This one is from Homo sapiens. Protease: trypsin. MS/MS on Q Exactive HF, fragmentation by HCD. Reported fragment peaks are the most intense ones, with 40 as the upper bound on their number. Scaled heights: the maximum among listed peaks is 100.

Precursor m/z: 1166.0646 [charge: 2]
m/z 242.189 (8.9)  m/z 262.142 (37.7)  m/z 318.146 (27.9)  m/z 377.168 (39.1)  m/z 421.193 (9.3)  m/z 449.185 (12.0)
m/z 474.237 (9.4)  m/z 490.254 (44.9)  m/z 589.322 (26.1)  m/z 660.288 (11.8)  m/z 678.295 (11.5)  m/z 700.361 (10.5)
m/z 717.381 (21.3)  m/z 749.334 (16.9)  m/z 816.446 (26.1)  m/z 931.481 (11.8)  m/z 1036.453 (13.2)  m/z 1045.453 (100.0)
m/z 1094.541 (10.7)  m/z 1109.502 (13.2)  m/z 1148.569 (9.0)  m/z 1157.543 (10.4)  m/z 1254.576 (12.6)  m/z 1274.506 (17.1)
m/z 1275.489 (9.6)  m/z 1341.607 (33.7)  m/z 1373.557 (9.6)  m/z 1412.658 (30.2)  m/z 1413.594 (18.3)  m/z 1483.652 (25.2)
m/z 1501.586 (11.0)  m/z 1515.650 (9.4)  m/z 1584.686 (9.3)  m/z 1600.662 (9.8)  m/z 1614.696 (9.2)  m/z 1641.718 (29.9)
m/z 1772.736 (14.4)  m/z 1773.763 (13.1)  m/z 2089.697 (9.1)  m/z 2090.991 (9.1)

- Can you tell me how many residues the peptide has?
  21 residues long.

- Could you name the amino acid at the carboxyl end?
  Residue: lysine (K).

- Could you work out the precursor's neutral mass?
  Take the m/z, subtract 1.00728, multiply what remains by 2, and you get 2330.115 Da.

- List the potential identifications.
  IKPGYMGTAASC[+57.0215]YDVQVIDDK
Match confidence: 99%

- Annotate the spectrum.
  1045.453,y19++
490.254,y4
377.168,y3
262.142,y2
1341.607,y11
1412.658,y12
1641.718,y15
318.146,internal PGY
816.446,y7
589.322,y5
1483.652,y13
717.381,y6
749.334,b14-H2O++
1109.502,y20++
1036.453,y19-H2O++
1254.576,y10
449.185,internal PGYM
931.481,y8
1094.541,y9
700.361,y6-NH3
1157.543,p-NH3++
1515.650,b14
242.189,b2